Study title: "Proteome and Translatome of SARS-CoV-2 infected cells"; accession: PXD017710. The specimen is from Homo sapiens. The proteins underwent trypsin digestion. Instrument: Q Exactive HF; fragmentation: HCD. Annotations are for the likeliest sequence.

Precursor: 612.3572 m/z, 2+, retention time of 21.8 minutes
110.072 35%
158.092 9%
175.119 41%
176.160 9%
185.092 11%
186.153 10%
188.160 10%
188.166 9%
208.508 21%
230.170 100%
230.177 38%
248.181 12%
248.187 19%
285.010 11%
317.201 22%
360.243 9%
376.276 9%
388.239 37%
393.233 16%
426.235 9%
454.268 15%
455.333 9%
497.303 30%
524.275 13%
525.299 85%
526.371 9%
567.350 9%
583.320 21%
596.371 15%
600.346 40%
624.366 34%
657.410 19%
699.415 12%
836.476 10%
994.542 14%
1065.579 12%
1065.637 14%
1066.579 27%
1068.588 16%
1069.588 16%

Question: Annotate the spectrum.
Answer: {"imm(H)": 110.072, "y1-NH3": 158.092, "y1": 175.119, "internal PS": 185.092, "tag ion": 230.170, "b1": 317.201, "a2": 360.243, "b2": 388.239, "internal PSLQ": 426.235, "a3": 497.303, "b3": 525.299, "y5-NH3": 583.320, "a4": 596.371, "y5": 600.346, "b4": 624.366, "y6": 699.415, "y7": 836.476}

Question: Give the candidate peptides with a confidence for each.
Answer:
1) (tmt)-SAHVPSLQR [high]

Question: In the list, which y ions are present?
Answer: y1, y5, y6 and y7.

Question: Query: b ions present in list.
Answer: b1, b2, b3 and b4.

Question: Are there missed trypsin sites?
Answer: No missed cleavages.